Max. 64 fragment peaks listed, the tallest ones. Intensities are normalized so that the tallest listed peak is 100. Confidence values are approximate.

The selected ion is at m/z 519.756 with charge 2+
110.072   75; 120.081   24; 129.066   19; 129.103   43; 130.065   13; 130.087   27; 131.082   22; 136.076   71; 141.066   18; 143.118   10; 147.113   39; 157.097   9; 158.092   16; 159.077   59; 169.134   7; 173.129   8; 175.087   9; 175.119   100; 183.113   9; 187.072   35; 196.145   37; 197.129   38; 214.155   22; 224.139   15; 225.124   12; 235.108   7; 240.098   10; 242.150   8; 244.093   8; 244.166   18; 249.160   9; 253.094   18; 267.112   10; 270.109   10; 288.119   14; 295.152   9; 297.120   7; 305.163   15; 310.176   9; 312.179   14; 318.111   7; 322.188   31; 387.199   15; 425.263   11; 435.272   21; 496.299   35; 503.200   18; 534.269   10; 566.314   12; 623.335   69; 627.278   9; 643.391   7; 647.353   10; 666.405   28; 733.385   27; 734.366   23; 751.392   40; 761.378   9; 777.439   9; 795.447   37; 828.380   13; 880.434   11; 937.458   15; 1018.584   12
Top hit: TGEQGMIFR
Posterior probability: 99%
Share of listed intensity explained: 36%
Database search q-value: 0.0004
Matched peaks:
y1	175.12
y2	322.19
y3	435.27
y4	566.31
y5	623.34
y6	751.39
y7	880.43
y8	937.46
b2	159.08
b3	288.12
y1-NH3	158.09
y2-NH3	305.16
y6-NH3	734.37
b2-H2O	141.07
b3-H2O	270.11
a2	131.08
immonium F	120.08

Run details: Species in the dataset: Spodoptera frugiperda and Trichoplusia ni. The sample: strain: Sf21; material: cells; extract: tryptic peptides, high pH reversed-phase prefractionated; method: MaxQuant Andromeda peak list, HCD FTMS. The proteins were cleaved with trypsin. Note that fragments of known charge are reported as if singly charged.